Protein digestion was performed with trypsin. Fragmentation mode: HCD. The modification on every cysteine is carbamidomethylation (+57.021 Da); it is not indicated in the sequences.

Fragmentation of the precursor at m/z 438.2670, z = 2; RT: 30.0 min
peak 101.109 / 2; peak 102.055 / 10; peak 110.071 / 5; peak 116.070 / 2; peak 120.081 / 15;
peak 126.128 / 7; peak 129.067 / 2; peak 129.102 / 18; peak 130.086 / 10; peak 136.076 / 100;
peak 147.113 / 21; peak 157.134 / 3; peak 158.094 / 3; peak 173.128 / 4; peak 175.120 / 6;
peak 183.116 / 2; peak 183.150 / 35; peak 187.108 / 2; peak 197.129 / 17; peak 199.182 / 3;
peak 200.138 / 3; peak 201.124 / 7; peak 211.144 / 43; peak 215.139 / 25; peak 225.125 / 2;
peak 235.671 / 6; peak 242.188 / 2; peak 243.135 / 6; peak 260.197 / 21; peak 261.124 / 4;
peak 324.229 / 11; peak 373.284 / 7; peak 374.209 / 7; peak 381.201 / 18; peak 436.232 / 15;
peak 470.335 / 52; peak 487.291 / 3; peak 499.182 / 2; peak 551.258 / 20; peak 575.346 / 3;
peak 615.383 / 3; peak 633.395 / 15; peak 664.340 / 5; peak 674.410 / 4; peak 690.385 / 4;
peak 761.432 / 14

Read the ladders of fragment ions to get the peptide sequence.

The precursor, m/z 438.2670 with charge state 2+, has neutral mass 874.519 Da.

From a start of water plus a proton (19.018), the y ions read from the C-terminal end:
y1 147.113: +128.095 = K
y2 260.197: +113.084 = L/I
y3 373.284: +113.087 = L/I
y4 470.335: +97.051 = P
y5 633.395: +163.060 = Y
From: last y ion; to: whole peptide (MH+); difference: 242.13 = possibly E + L/I, or K + N

That gives [242.13]YPLLK; these steps do not settle the rest. L is written for L/I.

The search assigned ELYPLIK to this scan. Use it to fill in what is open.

242.13 = EL (calculated 242.127)
Whole peptide: calculated 874.516 Da, measured 874.519.

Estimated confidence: confident
Fragment assignments: 101.109: immonium K; 102.055: a1; 129.102: y1-H2O; 130.086: y1-NH3; 136.076: immonium Y; 147.113: y1; 183.150: internal-PL-CO; 211.144: internal-PL; 215.139: a2; 225.125: b2-H2O; 235.671: y4 2+; 242.188: y2-H2O; 243.135: b2; 260.197: y2; 261.124: internal-YP; 324.229: internal-PLI; 373.284: y3; 374.209: internal-LYP; 470.335: y4; 487.291: internal-LYPL; 633.395: y5